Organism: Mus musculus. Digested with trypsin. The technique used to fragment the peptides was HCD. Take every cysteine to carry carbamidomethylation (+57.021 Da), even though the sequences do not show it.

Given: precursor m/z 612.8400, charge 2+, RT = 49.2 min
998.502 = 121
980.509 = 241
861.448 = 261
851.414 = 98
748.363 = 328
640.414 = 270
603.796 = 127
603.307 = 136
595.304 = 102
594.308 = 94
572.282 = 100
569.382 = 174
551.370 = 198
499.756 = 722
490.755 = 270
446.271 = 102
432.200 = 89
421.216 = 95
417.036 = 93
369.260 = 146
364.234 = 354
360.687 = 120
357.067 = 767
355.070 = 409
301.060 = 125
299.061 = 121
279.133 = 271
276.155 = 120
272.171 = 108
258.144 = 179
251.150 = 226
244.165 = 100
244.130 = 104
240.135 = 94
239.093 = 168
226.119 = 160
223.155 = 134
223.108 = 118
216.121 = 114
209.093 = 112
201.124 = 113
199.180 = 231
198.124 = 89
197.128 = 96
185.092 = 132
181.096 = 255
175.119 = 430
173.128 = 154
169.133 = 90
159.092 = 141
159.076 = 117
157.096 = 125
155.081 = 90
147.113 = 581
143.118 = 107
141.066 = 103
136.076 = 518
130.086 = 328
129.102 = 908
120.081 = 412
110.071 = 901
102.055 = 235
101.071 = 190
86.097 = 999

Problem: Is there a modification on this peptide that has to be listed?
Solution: Nope.

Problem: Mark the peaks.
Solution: 147.11 -> y1, 276.16 -> y2, 748.36 -> y6, 861.45 -> y7, 998.50 -> y8, 499.76 -> y8^2+, 364.23 -> b3, 129.10 -> y1-H2O, 130.09 -> y1-NH3, 258.14 -> y2-H2O, 572.28 -> y4-H2O, 490.76 -> y8-H2O^2+, 199.18 -> a2, 86.10 -> immonium L/I, 101.07 -> immonium Q, 102.06 -> immonium E, 110.07 -> immonium H, 159.09 -> immonium W

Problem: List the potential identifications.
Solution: LIHLASQWEK
Match confidence: secure, 99%